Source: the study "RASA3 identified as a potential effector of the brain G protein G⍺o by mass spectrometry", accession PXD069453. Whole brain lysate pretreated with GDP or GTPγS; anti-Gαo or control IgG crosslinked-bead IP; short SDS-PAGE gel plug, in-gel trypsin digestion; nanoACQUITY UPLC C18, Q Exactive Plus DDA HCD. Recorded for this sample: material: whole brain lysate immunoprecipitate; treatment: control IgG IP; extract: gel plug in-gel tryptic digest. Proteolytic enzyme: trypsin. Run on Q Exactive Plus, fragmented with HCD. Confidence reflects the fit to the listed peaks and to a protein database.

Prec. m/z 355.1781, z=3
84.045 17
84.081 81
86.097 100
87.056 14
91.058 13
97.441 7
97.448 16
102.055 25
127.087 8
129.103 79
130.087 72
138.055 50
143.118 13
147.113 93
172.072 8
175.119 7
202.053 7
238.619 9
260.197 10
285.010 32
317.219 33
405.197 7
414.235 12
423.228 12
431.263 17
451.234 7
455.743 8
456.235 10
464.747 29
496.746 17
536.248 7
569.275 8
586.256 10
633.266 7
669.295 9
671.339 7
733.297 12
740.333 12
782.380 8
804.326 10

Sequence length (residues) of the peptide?
It contains 9 residues.

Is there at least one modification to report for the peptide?
Yes, this peptide has oxidation on M2.

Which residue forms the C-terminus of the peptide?
Lysine, written K.

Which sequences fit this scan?
AM[+15.9949]REENGLK (confident)

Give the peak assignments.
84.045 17 immonium E-H2O
84.081 81 immonium K-NH3
86.097 100 immonium L/I
87.056 14 immonium N
91.058 13 n/a
97.441 7 n/a
97.448 16 n/a
102.055 25 immonium E
127.087 8 n/a
129.103 79 y1-H2O+
130.087 72 y1-NH3+
138.055 50 n/a
143.118 13 n/a
147.113 93 y1+
172.072 8 int NG
175.119 7 n/a
202.053 7 n/a
238.619 9 n/a
260.197 10 y2+
285.010 32 n/a
317.219 33 y3+
405.197 7 n/a
414.235 12 y4-NH3+
423.228 12 y7++
431.263 17 y4+
451.234 7 n/a
455.743 8 n/a
456.235 10 n/a
464.747 29 y8-CH4SO++
496.746 17 y8++
536.248 7 n/a
569.275 8 n/a
586.256 10 n/a
633.266 7 b5+
669.295 9 n/a
671.339 7 y6-H2O+
733.297 12 n/a
740.333 12 b7-CH4SO+
782.380 8 n/a
804.326 10 b7+

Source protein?
Glutamine synthetase (Glul, P15105), residues 260 to 268; number of other genes with the same peptide: 1.

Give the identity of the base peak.
m/z 86.097 is assigned as immonium L/I, that is, the immonium ion of leucine or isoleucine.

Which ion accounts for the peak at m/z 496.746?
m/z 496.746 is due to y8++, that is, the last 8 residues (MREENGLK), charge 2+.